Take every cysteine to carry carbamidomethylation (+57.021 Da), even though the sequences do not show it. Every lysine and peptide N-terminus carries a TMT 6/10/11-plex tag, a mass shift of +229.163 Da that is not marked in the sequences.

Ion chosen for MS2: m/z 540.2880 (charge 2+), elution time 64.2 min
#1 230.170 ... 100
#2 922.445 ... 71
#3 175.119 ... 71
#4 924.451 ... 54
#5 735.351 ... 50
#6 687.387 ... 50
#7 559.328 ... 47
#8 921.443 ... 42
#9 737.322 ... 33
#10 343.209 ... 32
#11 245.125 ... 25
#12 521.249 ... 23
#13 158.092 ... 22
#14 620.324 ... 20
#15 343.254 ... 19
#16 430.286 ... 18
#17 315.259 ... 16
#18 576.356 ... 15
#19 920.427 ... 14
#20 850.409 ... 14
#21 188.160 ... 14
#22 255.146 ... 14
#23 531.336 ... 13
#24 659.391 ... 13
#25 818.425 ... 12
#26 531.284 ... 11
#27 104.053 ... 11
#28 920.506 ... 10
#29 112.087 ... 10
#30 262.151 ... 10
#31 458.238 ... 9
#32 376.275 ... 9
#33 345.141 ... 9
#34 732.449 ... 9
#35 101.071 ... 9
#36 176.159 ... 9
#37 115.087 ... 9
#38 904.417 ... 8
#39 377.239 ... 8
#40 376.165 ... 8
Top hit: LSEQMSR [firm]
Theoretical neutral mass: 1078.5644 Da; Explained intensity: 56%; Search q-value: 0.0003; Protein's organism: Mus musculus; Observed mass: 1078.561 Da; Residues whose order the peaks leave open: none
Ions assigned: 230.17 (intact tag) | 175.12 (y(1)) | 687.39 (b(4)) | 559.33 (b(3)) | 737.32 (y(6)) | 245.13 (y(2)-NH3) | 521.25 (y(4)) | 158.09 (y(1)-NH3) | 343.25 (b(1)) | 430.29 (b(2)) | 315.26 (a(1)) | 531.34 (a(3)) | 659.39 (a(4)) | 818.43 (b(5)) | 531.28 (precursor-H2O++) | 104.05 (imm(M)) | 112.09 (imm(R-NH3)) | 262.15 (y(2)) | 345.14 (internal SEQ) | 101.07 (imm(Q)) | 376.17 (y(3)-NH3)

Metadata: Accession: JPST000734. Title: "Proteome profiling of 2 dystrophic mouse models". This sample is of Mus musculus origin. Conditions of this sample: strain: C57BL/6 background; material: tibialis anterior muscle; health: mixed: healthy and Duchenne muscular dystrophy models; time: 16 weeks of age; multiplexed genotypes: wild type, mdx, mdx52 (3 mice each). Proteolytic enzyme: trypsin. Which instrument and fragmentation? Q Exactive and HCD.